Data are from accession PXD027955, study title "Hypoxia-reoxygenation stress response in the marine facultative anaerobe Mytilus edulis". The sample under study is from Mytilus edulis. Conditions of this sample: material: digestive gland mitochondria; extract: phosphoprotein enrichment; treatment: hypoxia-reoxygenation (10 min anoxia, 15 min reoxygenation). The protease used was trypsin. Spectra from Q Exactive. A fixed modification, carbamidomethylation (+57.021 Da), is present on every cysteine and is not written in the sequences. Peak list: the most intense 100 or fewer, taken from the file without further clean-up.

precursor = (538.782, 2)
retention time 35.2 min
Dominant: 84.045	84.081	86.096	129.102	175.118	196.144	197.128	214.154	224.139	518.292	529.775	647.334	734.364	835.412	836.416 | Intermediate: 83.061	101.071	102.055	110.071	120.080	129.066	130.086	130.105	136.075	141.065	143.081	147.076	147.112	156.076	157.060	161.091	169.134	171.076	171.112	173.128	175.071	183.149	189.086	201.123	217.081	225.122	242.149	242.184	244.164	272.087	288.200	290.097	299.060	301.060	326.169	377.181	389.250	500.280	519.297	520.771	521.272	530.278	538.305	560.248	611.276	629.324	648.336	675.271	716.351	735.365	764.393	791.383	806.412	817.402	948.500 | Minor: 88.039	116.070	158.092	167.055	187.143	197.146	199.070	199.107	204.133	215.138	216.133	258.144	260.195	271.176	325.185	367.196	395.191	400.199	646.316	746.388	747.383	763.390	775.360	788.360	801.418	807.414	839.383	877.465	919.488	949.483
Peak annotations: y1 at 175.118 | y2 at 288.200 | y3 at 389.250 | y4 at 518.292 | y5 at 647.334 | y6 at 734.364 | y7 at 835.412 | y8 at 948.500 | b2 at 242.149 | y1-NH3 at 158.092 | y2-NH3 at 271.176 | y4-H2O at 500.280 | y5-H2O at 629.324 | y6-H2O at 716.351 | y7-H2O at 817.402 | b2-H2O at 224.139 | b2-NH3 at 225.122 | b3-H2O at 325.185 | b3-NH3 at 326.169 | a1 at 101.071 | a2 at 214.154 | p-H2O++ at 529.775 | TS-CO internal at 161.091 | TS-H2O internal at 171.076 | LT-CO internal at 187.143 | TS internal at 189.086 | LT-H2O internal at 197.128 | SE-H2O internal at 199.070 | LT internal at 215.138 | SE internal at 217.081 | imm E-H2O at 84.045 | imm L/I at 86.096 | imm E at 102.055 | y4 13C at 519.297 | p-H2O++ 13C at 530.278 | y5 13C at 648.336 | y6 13C at 735.365 | y7 13C at 836.416
Proposed peptides:
#1 QLTSEETIR (prob. 0.99)
Matched intensity: 55% | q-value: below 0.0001 | Neutral mass: 1075.549 Da